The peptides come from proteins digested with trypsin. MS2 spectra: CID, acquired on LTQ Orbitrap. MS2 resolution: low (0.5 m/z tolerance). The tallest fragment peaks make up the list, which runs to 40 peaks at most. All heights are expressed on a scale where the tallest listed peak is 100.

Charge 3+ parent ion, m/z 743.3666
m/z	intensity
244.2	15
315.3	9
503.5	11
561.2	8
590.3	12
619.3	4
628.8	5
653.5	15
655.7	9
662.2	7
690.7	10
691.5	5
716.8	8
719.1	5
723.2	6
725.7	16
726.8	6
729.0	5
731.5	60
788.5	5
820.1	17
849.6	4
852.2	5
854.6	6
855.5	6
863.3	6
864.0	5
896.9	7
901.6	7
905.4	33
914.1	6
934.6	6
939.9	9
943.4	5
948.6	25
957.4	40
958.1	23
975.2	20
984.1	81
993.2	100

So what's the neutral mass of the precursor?
That works out to 2227.078 Da: (m/z − 1.00728) × 3.

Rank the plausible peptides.
KVDGSVMALYGTTGEESTSAPK
Reliability: 0.99
Could also be: -

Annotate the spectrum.
993.2 [b20 2+]; 984.1 [b20-H2O 2+]; 957.4 [b19 2+]; 905.4 [y9]; 948.6 [b19-H2O 2+]; 820.1 [b16 2+]; 653.5 [b13-H2O 2+]; 244.2 [y2]; 590.3 [y6]; 503.5 [y5]; 690.7 [b14 2+]; 655.7 [y13-H2O 2+ or y13-NH3 2+]; 315.3 [y3]; 901.6 [b9]; 914.1 [b18 2+]; 854.6 [b17-H2O 2+]; 934.6 [y19-H2O 2+]; 788.5 [b8]; 943.4 [y19 2+]

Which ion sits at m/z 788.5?
That peak, m/z 788.5, is b8: the first 8 residues (KVDGSVMA), charge 1+.

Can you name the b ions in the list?
b8, b9, b14, b16, b18, b19 and b20.